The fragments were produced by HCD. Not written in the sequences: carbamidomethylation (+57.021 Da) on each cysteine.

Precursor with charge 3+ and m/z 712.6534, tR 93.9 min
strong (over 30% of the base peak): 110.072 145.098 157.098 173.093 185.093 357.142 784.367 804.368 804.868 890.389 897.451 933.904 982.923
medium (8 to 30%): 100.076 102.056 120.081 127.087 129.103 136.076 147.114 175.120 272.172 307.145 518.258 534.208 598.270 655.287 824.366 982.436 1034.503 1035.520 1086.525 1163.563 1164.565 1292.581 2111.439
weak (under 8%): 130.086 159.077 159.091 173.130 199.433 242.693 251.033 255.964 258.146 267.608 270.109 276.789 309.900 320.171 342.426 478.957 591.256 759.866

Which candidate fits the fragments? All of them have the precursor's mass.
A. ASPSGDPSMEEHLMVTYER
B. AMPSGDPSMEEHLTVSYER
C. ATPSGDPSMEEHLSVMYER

The answer is C, ATPSGDPSMEEHLSVMYER. b and y ions matched: 2 for A, 1 for B and 12 for C.

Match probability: 99%
Matched peaks:
y1	175.120
y4	598.270
y6	784.367
y7	897.451
y8	1034.503
y9	1163.563
y10	1292.581
y13^2	804.368
y15^2	890.389
y16^2	933.904
y17^2	982.436
y17^3	655.287
b2	173.093
a2	145.098
internal-PS-CO	157.098
internal-PS	185.093
internal-GDP	270.109
internal-PSGD	357.142
immonium E	102.056
immonium H	110.072
immonium Y	136.076
y13^2 isotope	804.868